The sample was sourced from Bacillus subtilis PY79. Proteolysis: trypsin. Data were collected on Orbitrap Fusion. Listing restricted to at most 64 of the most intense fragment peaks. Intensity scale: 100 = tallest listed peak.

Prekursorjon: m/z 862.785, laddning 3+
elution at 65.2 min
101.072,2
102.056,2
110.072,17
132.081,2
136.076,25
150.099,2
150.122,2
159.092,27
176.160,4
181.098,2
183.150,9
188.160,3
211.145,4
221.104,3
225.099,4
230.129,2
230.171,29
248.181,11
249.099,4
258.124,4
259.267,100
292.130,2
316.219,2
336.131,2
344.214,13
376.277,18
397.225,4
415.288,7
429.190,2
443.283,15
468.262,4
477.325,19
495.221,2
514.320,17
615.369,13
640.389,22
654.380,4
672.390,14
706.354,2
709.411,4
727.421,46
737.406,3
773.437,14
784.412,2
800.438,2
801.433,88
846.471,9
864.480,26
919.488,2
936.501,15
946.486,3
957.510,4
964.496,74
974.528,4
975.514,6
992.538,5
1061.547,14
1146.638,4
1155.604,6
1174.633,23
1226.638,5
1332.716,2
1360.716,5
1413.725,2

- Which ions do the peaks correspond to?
    376.277 y1
  477.325 y2
  640.389 y3
  727.421 y4
  864.480 y5
  992.538 y6
  1155.604 y7
  1226.638 y8
  344.214 b1
  443.283 b2
  514.320 b3
  615.369 b4
  672.390 b5
  801.433 b6
  964.496 b7
  1061.547 b8
  1174.633 b9
  1360.716 b10
  709.411 y4-H2O
  846.471 y5-H2O
  974.528 y6-H2O
  975.514 y6-NH3
  654.380 b5-H2O
  784.412 b6-NH3
  946.486 b7-H2O
  316.219 a1
  415.288 a2
  773.437 a6
  936.501 a7
  1146.638 a9
  1332.716 a10
  183.150 PI-CO internal
  211.145 PI internal
  225.099 HS internal
  230.129 WA-CO internal
  258.124 WA internal
  292.130 YQ internal
  397.225 PIW internal
  429.190 YQH internal
  468.262 PIWA internal
  101.072 Q immonium
  102.056 E immonium
  110.072 H immonium
  136.076 Y immonium
  159.092 W immonium
  230.171 cleaved tag

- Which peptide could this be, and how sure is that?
  [TMT6plex]-NVATGEYPIWAYQHSYTK[TMT6plex] - 99%

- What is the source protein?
  Phosphate-binding protein PstS (pstS, P46338), residues 237 to 254.

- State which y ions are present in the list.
  y1, y2, y3, y4, y5, y6, y7 and y8.

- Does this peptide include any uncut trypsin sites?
  Zero missed sites.

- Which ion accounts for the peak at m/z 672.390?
  m/z 672.390 is due to b5, that is, the first 5 residues (NVATG), charge 1+.